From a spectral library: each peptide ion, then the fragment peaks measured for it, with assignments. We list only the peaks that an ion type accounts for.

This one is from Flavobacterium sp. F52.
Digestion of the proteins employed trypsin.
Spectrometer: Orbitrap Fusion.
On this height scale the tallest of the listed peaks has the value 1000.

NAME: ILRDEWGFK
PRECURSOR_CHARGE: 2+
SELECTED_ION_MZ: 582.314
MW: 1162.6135
MZ RA Ion
1050.539 81 y8
1033.506 42 y8-NH3
1017.517 284 b8
989.518 429 a8
937.451 75 y7
920.421 90 y7-NH3
870.445 1000 b7
842.447 201 a7
813.423 243 b6
785.427 173 a6
781.347 48 y6
666.319 59 y5
627.344 392 b5
599.352 105 a5
573.309 109 precursor-H2O 2+
537.280 210 y4
525.775 32 y8 2+
498.302 140 b4
435.724 88 b7 2+
373.150 20 int EWG
355.284 23 a3
351.200 162 y3
294.182 141 y2
276.168 25 y2-H2O
//
Estimated confidence: 0.99

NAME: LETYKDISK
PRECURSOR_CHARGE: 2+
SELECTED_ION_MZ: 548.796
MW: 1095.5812
MZ RA Ion
983.493 173 y8
854.461 1000 y7
753.415 386 y6
750.363 213 b6
590.347 294 y5
539.786 343 precursor-H2O 2+
508.241 331 int TYKD
492.252 416 y8 2+
483.749 196 y8-NH3 2+
462.261 143 y4
427.733 286 y7 2+
419.224 128 y7-NH3 2+
357.215 111 int KDI
243.134 143 b2
234.146 100 y2
216.135 81 y2-H2O
//
Estimated confidence: 0.99